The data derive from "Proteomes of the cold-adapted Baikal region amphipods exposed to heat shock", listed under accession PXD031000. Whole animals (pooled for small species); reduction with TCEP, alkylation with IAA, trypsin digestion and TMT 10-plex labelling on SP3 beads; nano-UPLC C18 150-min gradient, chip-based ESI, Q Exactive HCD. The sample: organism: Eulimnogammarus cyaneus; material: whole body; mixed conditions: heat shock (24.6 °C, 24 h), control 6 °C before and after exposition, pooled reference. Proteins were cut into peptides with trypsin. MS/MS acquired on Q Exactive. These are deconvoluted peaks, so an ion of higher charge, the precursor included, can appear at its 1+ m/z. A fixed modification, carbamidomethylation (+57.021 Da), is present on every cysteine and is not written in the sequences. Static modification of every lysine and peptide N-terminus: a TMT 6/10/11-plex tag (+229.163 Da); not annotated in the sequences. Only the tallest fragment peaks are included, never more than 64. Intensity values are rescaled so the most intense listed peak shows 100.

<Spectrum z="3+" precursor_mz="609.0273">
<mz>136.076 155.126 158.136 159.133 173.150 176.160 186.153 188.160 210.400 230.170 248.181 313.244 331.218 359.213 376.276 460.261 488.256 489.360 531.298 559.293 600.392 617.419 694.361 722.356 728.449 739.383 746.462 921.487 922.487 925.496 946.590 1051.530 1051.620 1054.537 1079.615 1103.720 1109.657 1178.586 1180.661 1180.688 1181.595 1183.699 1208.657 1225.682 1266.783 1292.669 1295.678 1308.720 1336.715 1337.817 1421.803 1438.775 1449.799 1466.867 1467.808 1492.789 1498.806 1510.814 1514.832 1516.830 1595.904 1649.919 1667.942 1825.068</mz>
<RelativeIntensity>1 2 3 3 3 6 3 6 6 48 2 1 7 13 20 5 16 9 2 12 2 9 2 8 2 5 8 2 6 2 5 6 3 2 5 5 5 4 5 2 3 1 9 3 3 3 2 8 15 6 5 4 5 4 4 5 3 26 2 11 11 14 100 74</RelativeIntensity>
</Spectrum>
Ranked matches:
1) EEAYKEQIK (secure)
Modified residues: only the fixed ones; Elemental formula: C74[13C]12H140N15[15N]3O24; Error: -0.0 ppm; Bonds covered: 8 of 8; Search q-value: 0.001
Marked peaks:
m/z 136.076: imm Y
m/z 230.170: tag ion
m/z 331.218: a1
m/z 359.213: b1
m/z 376.276: y1
m/z 460.261: a2
m/z 488.256: b2
m/z 489.360: y2
m/z 531.298: a3
m/z 559.293: b3
m/z 600.392: y3-NH3
m/z 617.419: y3
m/z 694.361: a4
m/z 722.356: b4
m/z 728.449: y4-H2O
m/z 746.462: y4
m/z 1051.620: a5
m/z 1079.615: b5
m/z 1103.720: y5
m/z 1180.661: a6
m/z 1208.657: b6
m/z 1266.783: y6
m/z 1308.720: a7
m/z 1336.715: b7
m/z 1337.817: y7
m/z 1421.803: a8
m/z 1449.799: b8
m/z 1466.867: y8
m/z 1825.068: precursor